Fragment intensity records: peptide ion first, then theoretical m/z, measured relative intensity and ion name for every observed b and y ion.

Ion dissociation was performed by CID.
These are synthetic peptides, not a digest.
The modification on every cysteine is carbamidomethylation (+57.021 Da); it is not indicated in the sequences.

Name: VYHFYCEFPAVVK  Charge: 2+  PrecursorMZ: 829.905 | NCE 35
[246.181, 2] = y2
[263.139, 1] = b2
[345.250, 2] = y3
[395.229, 1] = y7(2+)
[400.198, 20] = b3
[416.287, 1] = y4
[475.244, 1] = y8(2+)
[500.205, 1] = b7(2+)
[513.340, 12] = y5
[547.266, 12] = b4
[556.776, 1] = y9(2+)
[573.739, 1] = b8(2+)
[622.266, 2] = b9(2+)
[630.310, 1] = y10(2+)
[657.784, 6] = b10(2+)
[660.408, 12] = y6
[698.840, 100] = y11(2+)
[707.318, 6] = b11(2+)
[710.330, 12] = b5
[756.853, 4] = b12(2+)
[780.371, 8] = y12(2+)
[789.451, 8] = y7
[870.360, 5] = b6
[949.481, 23] = y8
[999.403, 10] = b7
[1112.544, 49] = y9
[1146.471, 19] = b8
[1243.524, 1] = b9
[1259.613, 40] = y10
[1314.561, 5] = b10
[1396.672, 4] = y11
[1413.630, 13] = b11
[1512.698, 7] = b12
[1559.735, 1] = y12

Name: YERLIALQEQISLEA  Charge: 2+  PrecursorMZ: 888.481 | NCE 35
[293.113, 1] = b2
[332.182, 4] = y3
[419.214, 12] = y4
[430.255, 1] = b7(2+)
[449.214, 7] = b3
[494.285, 1] = b8(2+)
[532.298, 6] = y5
[558.806, 2] = b9(2+)
[562.298, 8] = b4
[622.835, 8] = b10(2+)
[660.356, 9] = y6
[675.382, 67] = b5
[679.377, 16] = b11(2+)
[722.893, 27] = b12(2+)
[742.428, 3] = y13(2+)
[746.420, 36] = b6
[779.435, 44] = b13(2+)
[789.399, 16] = y7
[806.949, 1] = y14(2+)
[843.957, 100] = b14(2+)
[859.504, 70] = b7
[917.457, 22] = y8
[987.562, 50] = b8
[1030.542, 14] = y9
[1101.579, 17] = y10
[1116.605, 23] = b9
[1214.663, 2] = y11
[1244.663, 29] = b10
[1327.747, 2] = y12
[1357.747, 84] = b11
[1444.779, 18] = b12
[1483.848, 1] = y13
[1557.864, 16] = b13

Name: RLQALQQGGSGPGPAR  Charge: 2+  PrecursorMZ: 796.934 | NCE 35
[246.156, 1] = y2
[270.192, 4] = b2
[343.209, 7] = y3
[378.193, 1] = y9(2+)
[398.251, 13] = b3
[400.230, 4] = y4
[442.223, 2] = y10(2+)
[448.259, 2] = b8(2+)
[469.288, 16] = b4
[476.770, 2] = b9(2+)
[497.283, 34] = y5
[506.252, 4] = y11(2+)
[520.286, 4] = b10(2+)
[548.797, 2] = b11(2+)
[554.305, 48] = y6
[582.372, 33] = b5
[598.313, 1] = y13(2+)
[641.337, 12] = y7
[662.342, 1] = y14(2+)
[674.360, 5] = b14(2+)
[698.358, 17] = y8
[709.879, 8] = b15(2+)
[710.431, 55] = b6
[718.884, 4] = y15(2+)
[755.379, 51] = y9
[838.489, 39] = b7
[883.438, 29] = y10
[895.511, 21] = b8
[952.532, 29] = b9
[1011.497, 59] = y11
[1039.564, 49] = b10
[1096.586, 100] = b11
[1124.581, 34] = y12
[1193.639, 4] = b12
[1195.618, 39] = y13
[1250.660, 54] = b13
[1323.676, 38] = y14
[1347.713, 2] = b14
[1418.750, 43] = b15
[1436.760, 67] = y15

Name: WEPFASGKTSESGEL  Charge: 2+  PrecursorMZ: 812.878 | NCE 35
[261.145, 1] = y2
[316.129, 8] = b2
[318.166, 1] = y3
[405.198, 2] = y4
[413.182, 1] = b3
[452.222, 1] = b8(2+)
[454.222, 1] = y9(2+)
[533.257, 1] = y11(2+)
[534.241, 1] = y5
[546.261, 1] = b10(2+)
[560.250, 1] = b4
[606.791, 1] = y12(2+)
[621.273, 1] = y6
[631.287, 5] = b5
[654.299, 1] = b12(2+)
[655.317, 100] = y13(2+)
[718.320, 3] = b6
[719.838, 2] = y14(2+)
[722.320, 2] = y7
[747.331, 23] = b14(2+)
[775.341, 1] = b7
[850.415, 2] = y8
[903.436, 2] = b8
[907.437, 6] = y9
[994.469, 12] = y10
[1004.484, 1] = b9
[1065.506, 7] = y11
[1091.516, 1] = b10
[1212.574, 2] = y12
[1220.558, 4] = b11
[1307.590, 1] = b12
[1309.627, 28] = y13
[1364.612, 1] = b13
[1438.670, 1] = y14
[1493.654, 1] = b14

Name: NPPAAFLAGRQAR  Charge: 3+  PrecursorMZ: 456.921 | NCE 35
[175.119, 2] = y1
[187.611, 1] = y3(2+)
[212.103, 10] = b2
[246.156, 1] = y2
[265.662, 1] = y4(2+)
[294.172, 3] = y5(2+)
[309.156, 2] = b3
[329.691, 3] = y6(2+)
[374.215, 1] = y3
[380.193, 1] = b4
[386.233, 4] = y7(2+)
[451.230, 22] = b5
[459.767, 1] = y8(2+)
[495.286, 9] = y9(2+)
[530.804, 11] = y10(2+)
[562.304, 7] = b11(2+)
[579.331, 100] = y11(2+)
[587.337, 2] = y5
[597.823, 1] = b12(2+)
[598.298, 1] = b6
[627.857, 7] = y12(2+)
[711.382, 1] = b7
[771.458, 1] = y7
[782.420, 1] = b8
[839.441, 1] = b9

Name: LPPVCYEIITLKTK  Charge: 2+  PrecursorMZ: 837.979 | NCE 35
[248.160, 1] = y2
[308.197, 1] = b3
[376.255, 2] = y3
[407.265, 2] = b4
[473.303, 1] = y8(2+)
[489.340, 2] = y4
[567.296, 2] = b5
[590.387, 5] = y5
[634.850, 1] = y10(2+)
[684.384, 1] = y11(2+)
[703.471, 4] = y6
[714.402, 1] = b12(2+)
[730.359, 2] = b6
[732.910, 36] = y12(2+)
[764.926, 3] = b13(2+)
[781.437, 100] = y13(2+)
[816.555, 9] = y7
[859.402, 2] = b7
[945.598, 4] = y8
[972.486, 4] = b8
[1085.570, 4] = b9
[1108.661, 7] = y9
[1186.618, 2] = b10
[1268.692, 8] = y10
[1299.702, 3] = b11
[1367.760, 2] = y11
[1427.797, 1] = b12
[1464.813, 32] = y12
[1528.844, 1] = b13
[1561.866, 1] = y13

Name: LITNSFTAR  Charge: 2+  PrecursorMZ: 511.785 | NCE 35
[175.119, 1] = y1
[227.175, 23] = b2
[246.156, 3] = y2
[328.223, 5] = b3
[347.204, 6] = y3
[348.177, 1] = y6(2+)
[398.701, 13] = y7(2+)
[442.266, 3] = b4
[455.243, 3] = y8(2+)
[494.272, 21] = y4
[529.298, 4] = b5
[581.304, 8] = y5
[676.366, 2] = b6
[695.347, 10] = y6
[777.414, 1] = b7
[796.395, 100] = y7
[848.451, 1] = b8
[909.479, 1] = y8

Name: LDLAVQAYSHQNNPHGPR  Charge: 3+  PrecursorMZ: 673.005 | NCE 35
[229.118, 7] = b2
[233.630, 2] = y4(2+)
[272.172, 5] = y2
[282.156, 4] = y5(2+)
[329.193, 13] = y3
[339.178, 3] = y6(2+)
[342.202, 12] = b3
[396.199, 5] = y7(2+)
[413.239, 15] = b4
[460.228, 4] = y8(2+)
[466.252, 5] = y4
[512.308, 14] = b5
[528.758, 18] = y9(2+)
[563.305, 22] = y5
[572.274, 33] = y10(2+)
[640.366, 12] = b6
[653.805, 33] = y11(2+)
[677.348, 2] = y6
[689.324, 41] = y12(2+)
[711.404, 7] = b7
[727.855, 6] = b13(2+)
[753.353, 78] = y13(2+)
[776.381, 3] = b14(2+)
[791.391, 6] = y7
[802.887, 100] = y14(2+)
[838.406, 74] = y15(2+)
[844.911, 13] = b15(2+)
[873.421, 7] = b16(2+)
[874.467, 7] = b8
[894.948, 49] = y16(2+)
[919.449, 5] = y8
[952.462, 29] = y17(2+)
[961.499, 3] = b9
[1056.508, 2] = y9
[1098.558, 2] = b10
[1143.540, 7] = y10
[1226.616, 2] = b11
[1306.604, 1] = y11
[1340.659, 1] = b12
[1377.641, 1] = y12
[1454.702, 1] = b13

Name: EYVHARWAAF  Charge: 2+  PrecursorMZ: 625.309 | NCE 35
[237.123, 7] = y2
[293.113, 7] = b2
[308.160, 1] = y3
[361.193, 1] = y6(2+)
[378.693, 1] = b6(2+)
[392.182, 2] = b3
[429.722, 33] = y7(2+)
[471.733, 4] = b7(2+)
[479.256, 19] = y8(2+)
[494.240, 6] = y4
[507.251, 44] = b8(2+)
[529.241, 15] = b4
[542.770, 100] = b9(2+)
[560.788, 9] = y9(2+)
[600.278, 9] = b5
[650.341, 15] = y5
[721.378, 30] = y6
[756.379, 8] = b6
[858.437, 30] = y7
[942.458, 3] = b7
[957.505, 6] = y8
[1013.495, 7] = b8
[1084.532, 3] = b9
[1120.569, 1] = y9